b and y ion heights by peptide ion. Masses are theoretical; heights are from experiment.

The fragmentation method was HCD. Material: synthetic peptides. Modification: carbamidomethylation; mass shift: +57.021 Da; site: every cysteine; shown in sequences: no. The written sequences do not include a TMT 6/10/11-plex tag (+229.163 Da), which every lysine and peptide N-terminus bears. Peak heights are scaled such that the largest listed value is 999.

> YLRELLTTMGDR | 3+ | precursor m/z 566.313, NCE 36
moz: 1035.514 | intensity: 90 | label: y9
moz: 906.471 | intensity: 110 | label: y8
moz: 793.387 | intensity: 210 | label: y7
moz: 761.910 | intensity: 809 | label: b11^2
moz: 704.397 | intensity: 160 | label: b10^2
moz: 680.303 | intensity: 490 | label: y6
moz: 675.886 | intensity: 90 | label: b9^2
moz: 652.853 | intensity: 60 | label: y11^2
moz: 610.366 | intensity: 250 | label: b8^2
moz: 579.255 | intensity: 250 | label: y5
moz: 559.842 | intensity: 130 | label: b7^2
moz: 509.318 | intensity: 120 | label: b6^2
moz: 506.318 | intensity: 90 | label: b2
moz: 478.208 | intensity: 150 | label: y4
moz: 452.776 | intensity: 90 | label: b5^2
moz: 396.234 | intensity: 130 | label: b4^2
moz: 393.234 | intensity: 110 | label: b1
moz: 347.167 | intensity: 110 | label: y3
moz: 331.713 | intensity: 210 | label: b3^2
moz: 175.119 | intensity: 999 | label: y1

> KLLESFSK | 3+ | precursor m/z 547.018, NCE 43
moz: 1176.739 | intensity: 30 | label: b6
moz: 1052.619 | intensity: 170 | label: y7
moz: 1029.671 | intensity: 80 | label: b5
moz: 942.639 | intensity: 110 | label: b4
moz: 939.535 | intensity: 200 | label: y6
moz: 826.451 | intensity: 370 | label: y5
moz: 813.596 | intensity: 110 | label: b3
moz: 700.512 | intensity: 180 | label: b2
moz: 697.408 | intensity: 649 | label: y4
moz: 632.389 | intensity: 90 | label: b7^2
moz: 610.376 | intensity: 360 | label: y3
moz: 588.873 | intensity: 100 | label: b6^2
moz: 587.428 | intensity: 310 | label: b1
moz: 515.339 | intensity: 470 | label: b5^2
moz: 471.823 | intensity: 769 | label: b4^2
moz: 463.308 | intensity: 879 | label: y2
moz: 407.302 | intensity: 669 | label: b3^2
moz: 376.276 | intensity: 509 | label: y1
moz: 350.760 | intensity: 899 | label: b2^2
moz: 294.218 | intensity: 999 | label: b1^2

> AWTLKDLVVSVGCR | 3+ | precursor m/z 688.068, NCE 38
moz: 1361.777 | intensity: 20 | label: y10
moz: 1004.519 | intensity: 100 | label: y9
moz: 944.542 | intensity: 100 | label: b13^2
moz: 889.492 | intensity: 350 | label: y8
moz: 881.498 | intensity: 220 | label: y13^2
moz: 864.527 | intensity: 60 | label: b12^2
moz: 788.458 | intensity: 150 | label: y12^2
moz: 786.482 | intensity: 190 | label: b10^2
moz: 776.408 | intensity: 120 | label: y7
moz: 742.966 | intensity: 250 | label: b9^2
moz: 737.934 | intensity: 70 | label: y11^2
moz: 701.418 | intensity: 60 | label: b4
moz: 693.431 | intensity: 470 | label: b8^2
moz: 681.392 | intensity: 100 | label: y10^2
moz: 677.340 | intensity: 220 | label: y6
moz: 643.897 | intensity: 430 | label: b7^2
moz: 587.355 | intensity: 999 | label: b6^2
moz: 578.271 | intensity: 170 | label: y5
moz: 529.842 | intensity: 130 | label: b5^2
moz: 491.239 | intensity: 60 | label: y4
moz: 487.287 | intensity: 120 | label: b2
moz: 392.171 | intensity: 80 | label: y3
moz: 335.150 | intensity: 20 | label: y2
moz: 301.207 | intensity: 300 | label: b1
moz: 175.119 | intensity: 210 | label: y1

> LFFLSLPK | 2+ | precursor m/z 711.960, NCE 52
moz: 837.507 | intensity: 50 | label: b5
moz: 750.475 | intensity: 150 | label: b4
moz: 637.391 | intensity: 480 | label: b3
moz: 586.413 | intensity: 40 | label: y3
moz: 490.323 | intensity: 719 | label: b2
moz: 473.328 | intensity: 629 | label: y2
moz: 376.276 | intensity: 270 | label: y1
moz: 343.254 | intensity: 999 | label: b1